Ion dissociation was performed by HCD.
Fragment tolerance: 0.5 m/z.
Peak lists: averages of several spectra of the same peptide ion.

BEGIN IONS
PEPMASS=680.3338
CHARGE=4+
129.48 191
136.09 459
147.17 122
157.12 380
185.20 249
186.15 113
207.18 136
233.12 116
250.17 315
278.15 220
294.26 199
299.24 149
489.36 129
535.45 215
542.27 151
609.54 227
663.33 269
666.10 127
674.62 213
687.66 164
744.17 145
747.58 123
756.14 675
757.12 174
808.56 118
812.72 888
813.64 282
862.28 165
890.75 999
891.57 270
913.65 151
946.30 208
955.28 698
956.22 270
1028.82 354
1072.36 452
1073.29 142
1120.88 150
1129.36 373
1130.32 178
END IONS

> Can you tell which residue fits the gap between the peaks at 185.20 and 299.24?
With a residue mass of 114.04, asparagine (N) matches the gap of 114.04.

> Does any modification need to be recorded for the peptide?
Yes, the peptide carries carbamidomethylation on C13.

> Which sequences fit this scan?
LANYNSFEGVLYC[Carbamidomethyl]RPHFDQLFK [99%]

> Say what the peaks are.
imm Y (136.09), y1 (147.17), a2 (157.12), b2 (185.20), y2 (294.26), b3 (299.24), y4 (535.45), y12(3+) (542.27), b6 (663.33), y10(2+) (674.62), y11(2+) (756.14), y12(2+) (812.72), y13(2+) (862.28), y14(2+) (890.75), y15(2+) (955.28), y16(2+) (1028.82), y17(2+) (1072.36), y18(2+) (1129.36)

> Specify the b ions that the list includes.
b2, b3 and b6.